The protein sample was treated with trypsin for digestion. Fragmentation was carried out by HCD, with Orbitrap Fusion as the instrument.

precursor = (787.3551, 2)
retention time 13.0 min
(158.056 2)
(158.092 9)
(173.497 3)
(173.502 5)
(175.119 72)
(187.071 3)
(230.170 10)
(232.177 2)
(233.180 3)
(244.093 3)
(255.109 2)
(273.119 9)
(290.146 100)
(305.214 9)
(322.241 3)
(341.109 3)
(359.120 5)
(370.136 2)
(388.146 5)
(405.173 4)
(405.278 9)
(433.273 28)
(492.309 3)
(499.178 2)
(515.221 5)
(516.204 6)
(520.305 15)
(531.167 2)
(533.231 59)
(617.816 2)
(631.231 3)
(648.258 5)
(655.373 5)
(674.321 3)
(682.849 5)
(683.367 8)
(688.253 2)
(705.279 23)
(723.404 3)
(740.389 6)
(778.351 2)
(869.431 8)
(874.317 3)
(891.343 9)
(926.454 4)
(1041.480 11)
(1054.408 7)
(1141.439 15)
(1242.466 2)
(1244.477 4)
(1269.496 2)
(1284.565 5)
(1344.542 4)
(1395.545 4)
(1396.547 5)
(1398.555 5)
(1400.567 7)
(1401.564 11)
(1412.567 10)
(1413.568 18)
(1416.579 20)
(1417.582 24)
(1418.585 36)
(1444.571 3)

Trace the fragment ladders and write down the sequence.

The precursor ion at m/z 787.3551 carries charge 2+, so its neutral mass is 1572.696 Da.

y ladder, read from the C-terminal end, beginning with water plus a proton (19.018):
y1 175.119: +156.101 = R
y2 290.146: +115.027 = D
y3 405.173: +115.027 = D
y4 533.231: +128.058 = Q
y5 648.258: +115.027 = D
y6 705.279: +57.021 = G
y 891.343: +186.064 = a mass that would fit W, or A + D, or E + G
y 1054.408: +163.065 = Y
y 1141.439: +87.031 = S
What is left from the last y ion to MH+: 432.26 = Q with the terminal +304.21

b ladder, read from the N-terminal end, beginning with a proton (1.007):
b1 433.273: +432.266 = Q with the terminal +304.21
b2 520.305: +87.032 = S
b3 683.367: +163.062 = Y
b4 740.389: +57.022 = G
b5 869.431: +129.042 = E
b6 926.454: +57.023 = G
b7 1041.480: +115.026 = D
b9 1284.565: +243.085 = a mass that would fit D + Q, or E + N, or G + W
Interval from the last b ion to the full peptide (MH+ less H2O): 271.13 = a mass that would fit D + R

It matches [TMTpro]-QSYGEGDQDDR, which is 1572.698 Da by calculation.

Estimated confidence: 99%
Fragment ions: 158.092 y1-NH3; 175.119 y1; 187.071 internal-GE; 244.093 internal-DQ; 273.119 y2-NH3; 290.146 y2; 305.214 whole tag; 359.120 internal-DQD; 388.146 y3-NH3; 405.173 y3; 405.278 a1; 433.273 b1; 492.309 a2; 515.221 y4-H2O; 516.204 y4-NH3; 520.305 b2; 533.231 y4; 631.231 y5-NH3; 648.258 y5; 655.373 a3; 683.367 b3; 688.253 y6-NH3; 705.279 y6; 740.389 b4; 778.351 parent-H2O 2+; 869.431 b5; 874.317 y8-NH3; 891.343 y8; 926.454 b6; 1041.480 b7; 1054.408 y9; 1141.439 y10; 1284.565 b9